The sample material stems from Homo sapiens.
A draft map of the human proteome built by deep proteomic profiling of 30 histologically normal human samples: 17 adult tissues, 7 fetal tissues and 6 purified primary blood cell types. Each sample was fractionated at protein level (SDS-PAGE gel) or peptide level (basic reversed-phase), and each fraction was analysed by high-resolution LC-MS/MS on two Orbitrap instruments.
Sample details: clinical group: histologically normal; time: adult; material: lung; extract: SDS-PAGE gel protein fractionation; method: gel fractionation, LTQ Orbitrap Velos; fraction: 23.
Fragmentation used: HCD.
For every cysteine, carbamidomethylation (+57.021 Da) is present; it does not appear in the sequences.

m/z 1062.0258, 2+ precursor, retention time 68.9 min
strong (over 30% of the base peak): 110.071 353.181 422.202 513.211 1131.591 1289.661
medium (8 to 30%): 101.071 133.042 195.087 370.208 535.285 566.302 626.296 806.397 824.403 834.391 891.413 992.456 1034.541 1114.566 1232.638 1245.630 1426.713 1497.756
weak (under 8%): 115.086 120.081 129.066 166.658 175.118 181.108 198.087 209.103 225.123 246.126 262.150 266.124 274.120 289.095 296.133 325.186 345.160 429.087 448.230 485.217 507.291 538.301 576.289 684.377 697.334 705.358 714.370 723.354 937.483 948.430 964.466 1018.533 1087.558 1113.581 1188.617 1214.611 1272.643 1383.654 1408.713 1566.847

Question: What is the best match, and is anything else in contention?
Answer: [Gln->pyro-Glu]-QLQCLAHGTPPLTFQWSR (prob. 99%)

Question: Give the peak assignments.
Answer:
1131.591	y9
1289.661	y11
353.181	b3
513.211	b4
110.071	immonium H
1114.566	y9-NH3
992.456	b9
195.087	HG internal
1426.713	y12
834.391	b7
891.413	b8
1232.638	y10
1034.541	y8
824.403	y6
626.296	b5
806.397	y6-H2O
101.071	immonium Q
1497.756	y13
566.302	y9²⁺
133.042	immonium C(cam)
296.133	HGT internal
225.123	b2
964.466	a9
175.118	y1
246.126	CL-CO internal
262.150	y2
209.103	AH internal
723.354	y5
697.334	b6
485.217	a4
576.289	y4
1113.581	y9-H2O
120.081	immonium F
937.483	y7
181.108	AH-CO internal
325.186	a3
266.124	AHG internal
345.160	CLA internal
289.095	QC internal
274.120	CL internal
448.230	y3
1408.713	y12-H2O
1272.643	y11-NH3